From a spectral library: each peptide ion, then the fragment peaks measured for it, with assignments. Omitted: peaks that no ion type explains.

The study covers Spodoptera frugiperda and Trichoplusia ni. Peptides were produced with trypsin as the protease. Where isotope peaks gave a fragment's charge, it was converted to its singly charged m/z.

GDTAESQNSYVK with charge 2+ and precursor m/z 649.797
129.102 = 22 "y_1-H2O"
130.086 = 30 "y_1-NH3"
136.076 = 20 "Imm-Y"
145.061 = 11 "a_2"
145.097 = 44 "internal TA-CO"
147.113 = 53 "y_1"
155.082 = 16 "internal TA-H2O"
173.056 = 25 "b_2"
173.092 = 45 "internal TA"
189.087 = 6 "internal DT-CO"
198.087 = 6 "internal SQ-H2O"
199.072 = 20 "internal DT-H2O"
201.087 = 17 "internal AE"
202.082 = 6 "internal NS"
216.098 = 17 "internal SQ"
217.082 = 12 "internal DT"
243.110 = 7 "internal QN"
246.110 = 6 "a_3"
246.182 = 30 "y_2"
256.093 = 100 "b_3-H2O"
274.103 = 58 "b_3"
284.124 = 10 "internal TAE-H2O"
302.136 = 7 "internal TAE"
327.130 = 38 "b_4-H2O"
330.141 = 9 "internal SQN"
345.141 = 10 "b_4"
365.146 = 15 "internal NSY"
409.245 = 21 "y_3"
417.173 = 8 "internal SQNS"
456.173 = 7 "b_5-H2O"
496.277 = 24 "y_4"
593.296 = 6 "y_5-NH3"
610.320 = 28 "y_5"
721.354 = 11 "y_6-NH3"
738.379 = 13 "y_6"
808.382 = 9 "y_7-NH3"
825.410 = 85 "y_7"
936.439 = 24 "y_8-H2O"
954.453 = 64 "y_8"
1007.472 = 7 "y_9-H2O"
1025.490 = 28 "y_9"
Match probability: 0.99

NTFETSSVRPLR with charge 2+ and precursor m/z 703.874
120.081 = 9 "Imm-F"
175.119 = 17 "y_1"
188.103 = 6 "a_2"
198.087 = 3 "b_2-H2O"
216.098 = 9 "b_2"
345.157 = 3 "b_3-H2O"
385.257 = 8 "y_3"
694.868 = 5 "p-H2O++"
710.430 = 2 "y_6-NH3"
797.463 = 5 "y_7-NH3"
898.511 = 7 "y_8-NH3"
915.539 = 10 "y_8"
1022.482 = 10 "b_9"
1027.553 = 6 "y_9-NH3"
1044.580 = 2 "y_9"
1174.624 = 4 "y_10-NH3"
1191.649 = 6 "y_10"
1232.623 = 3 "b_11"
1292.695 = 4 "y_11"
1406.739 = 100 "p"
Match probability: 0.99

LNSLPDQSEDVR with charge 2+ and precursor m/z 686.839
173.128 = 4 "internal SL-CO"
175.119 = 9 "y_1"
183.113 = 6 "internal SL-H2O"
184.072 = 3 "internal NS-H2O"
185.091 = 1 "internal PD-CO"
200.139 = 3 "a_2"
201.123 = 1 "internal SL"
202.082 = 5 "internal NS"
211.108 = 7 "b_2-NH3"
213.087 = 3 "internal PD"
228.134 = 30 "b_2"
274.187 = 46 "y_2"
287.172 = 2 "a_3"
297.155 = 42 "b_3-H2O"
315.166 = 34 "b_3"
341.145 = 4 "internal PDQ"
389.214 = 3 "y_3"
410.239 = 2 "b_4-H2O"
518.256 = 1 "y_4"
557.222 = 1 "internal PDQSE"
605.288 = 4 "y_5"
672.245 = 5 "internal PDQSED"
715.335 = 3 "y_6-H2O"
716.322 = 4 "y_6-NH3"
733.346 = 18 "y_6"
831.349 = 1 "y_7-NH3"
848.373 = 7 "y_7"
927.413 = 2 "y_8-H2O"
928.404 = 4 "y_8-NH3"
945.426 = 100 "y_8"
1058.510 = 5 "y_9"
1145.542 = 12 "y_10"
1259.589 = 1 "y_11"
Match probability: 0.99